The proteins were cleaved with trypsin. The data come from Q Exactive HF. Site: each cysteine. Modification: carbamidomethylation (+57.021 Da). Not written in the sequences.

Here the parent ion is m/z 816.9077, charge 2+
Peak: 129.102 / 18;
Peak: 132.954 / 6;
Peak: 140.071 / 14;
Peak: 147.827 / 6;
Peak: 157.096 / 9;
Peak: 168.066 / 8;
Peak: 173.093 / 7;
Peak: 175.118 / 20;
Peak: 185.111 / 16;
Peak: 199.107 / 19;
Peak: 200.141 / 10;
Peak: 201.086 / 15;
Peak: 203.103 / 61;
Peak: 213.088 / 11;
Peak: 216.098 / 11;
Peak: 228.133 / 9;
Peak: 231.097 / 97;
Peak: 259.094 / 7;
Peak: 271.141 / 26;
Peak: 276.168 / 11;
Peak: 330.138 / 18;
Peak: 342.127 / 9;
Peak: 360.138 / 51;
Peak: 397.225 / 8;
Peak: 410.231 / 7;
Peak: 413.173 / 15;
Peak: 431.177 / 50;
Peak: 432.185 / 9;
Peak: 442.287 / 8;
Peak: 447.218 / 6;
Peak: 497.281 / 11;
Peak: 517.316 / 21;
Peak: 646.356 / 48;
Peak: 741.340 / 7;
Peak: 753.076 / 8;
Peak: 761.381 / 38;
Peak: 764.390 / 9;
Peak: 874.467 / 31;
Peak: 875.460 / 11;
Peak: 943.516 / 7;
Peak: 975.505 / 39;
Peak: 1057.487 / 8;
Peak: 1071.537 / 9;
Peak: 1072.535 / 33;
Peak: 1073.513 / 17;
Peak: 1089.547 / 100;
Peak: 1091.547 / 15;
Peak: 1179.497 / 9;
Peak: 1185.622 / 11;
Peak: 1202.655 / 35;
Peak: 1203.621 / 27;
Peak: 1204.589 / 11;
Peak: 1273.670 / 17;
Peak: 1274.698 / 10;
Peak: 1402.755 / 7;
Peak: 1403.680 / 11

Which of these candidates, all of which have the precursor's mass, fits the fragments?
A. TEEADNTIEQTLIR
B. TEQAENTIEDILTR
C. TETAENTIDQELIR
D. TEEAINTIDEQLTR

Best fit: D

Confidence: 0.99
Peak assignments:
1089.547 y_9
231.097 b_2
203.103 a_2
360.138 b_3
431.177 b_4
646.356 y_5
975.505 y_8
761.381 y_6
1202.655 y_10
1072.535 y_9-NH3
874.467 y_7
517.316 y_4
175.118 y_1
1273.670 y_11
201.086 int. EA
413.173 b_4-H2O
1185.622 y_10-NH3
213.088 b_2-H2O
216.098 int. NT
276.168 y_2
200.141 int. IN-CO
228.133 int. IN
342.127 b_3-H2O
1071.537 y_9-H2O
741.340 b_7-H2O
173.093 int. EA-CO
259.094 int. EE